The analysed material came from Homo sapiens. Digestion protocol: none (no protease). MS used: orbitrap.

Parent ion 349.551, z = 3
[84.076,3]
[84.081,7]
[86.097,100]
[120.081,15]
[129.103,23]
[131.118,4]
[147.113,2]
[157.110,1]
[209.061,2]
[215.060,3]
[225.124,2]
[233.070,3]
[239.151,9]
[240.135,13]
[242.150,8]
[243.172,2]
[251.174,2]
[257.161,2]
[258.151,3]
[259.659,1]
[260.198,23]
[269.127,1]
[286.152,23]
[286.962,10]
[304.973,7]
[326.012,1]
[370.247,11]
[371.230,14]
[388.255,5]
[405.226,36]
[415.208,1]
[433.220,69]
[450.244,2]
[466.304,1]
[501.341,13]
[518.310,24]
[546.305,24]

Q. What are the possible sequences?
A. {"REFILQKI": 0.99}

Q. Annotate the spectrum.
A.
* 260.20 = y2
* 388.26 = y3
* 501.34 = y4
* 251.17 = y4^2
* 286.15 = b2
* 433.22 = b3
* 546.31 = b4
* 243.17 = y2-NH3
* 370.25 = y3-H2O
* 371.23 = y3-NH3
* 269.13 = b2-NH3
* 415.21 = b3-H2O
* 405.23 = a3
* 518.31 = a4
* 242.15 = int(LQ)
* 257.16 = int(QK)
* 84.08 = immonium K-NH3
* 86.10 = immonium L/I
* 120.08 = immonium F

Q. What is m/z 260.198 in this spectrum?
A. At m/z 260.198: y2, corresponding to the last 2 residues (KI), charge 1+.

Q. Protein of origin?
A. Vacuolar protein sorting-associated protein 52 homolog (VPS52, Q8N1B4), residues 239 to 246.

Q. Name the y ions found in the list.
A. y2, y3 and y4.

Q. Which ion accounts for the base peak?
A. The signal at m/z 86.097 corresponds to immonium L/I, namely the immonium ion of leucine or isoleucine.